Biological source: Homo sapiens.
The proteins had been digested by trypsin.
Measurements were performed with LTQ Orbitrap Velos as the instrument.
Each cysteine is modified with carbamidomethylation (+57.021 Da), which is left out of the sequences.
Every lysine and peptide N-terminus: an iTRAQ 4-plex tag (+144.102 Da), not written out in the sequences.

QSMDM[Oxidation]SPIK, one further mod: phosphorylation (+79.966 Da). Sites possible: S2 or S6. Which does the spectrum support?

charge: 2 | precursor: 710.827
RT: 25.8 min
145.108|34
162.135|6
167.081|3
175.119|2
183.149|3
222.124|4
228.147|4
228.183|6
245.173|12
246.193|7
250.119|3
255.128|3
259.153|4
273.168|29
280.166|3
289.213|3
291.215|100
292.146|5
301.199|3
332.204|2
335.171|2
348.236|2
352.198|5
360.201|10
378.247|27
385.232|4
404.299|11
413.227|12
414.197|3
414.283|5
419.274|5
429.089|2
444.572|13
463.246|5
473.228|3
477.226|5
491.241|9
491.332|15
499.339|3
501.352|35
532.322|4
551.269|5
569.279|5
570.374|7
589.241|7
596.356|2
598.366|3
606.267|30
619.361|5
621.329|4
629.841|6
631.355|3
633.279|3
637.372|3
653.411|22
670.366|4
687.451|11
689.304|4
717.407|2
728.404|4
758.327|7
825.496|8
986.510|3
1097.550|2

b2 at 360.201 and b4 at 606.267 will fit S6 but will not fit S2. Site assignment: S6 (QSMDM[Oxidation]S[Phospho]PIK).

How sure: 0.99
Fragment assignments:
291.215,y1
404.299,y2
501.352,y3
273.168,b1
360.201,b2
491.241,b3
606.267,b4
570.374,y4-H3PO4
717.407,y5-H3PO4
473.228,b3-H2O
589.241,b4-NH3
689.304,b5-CH4SO
245.173,a1
332.204,a2
463.246,a3
145.108,whole tag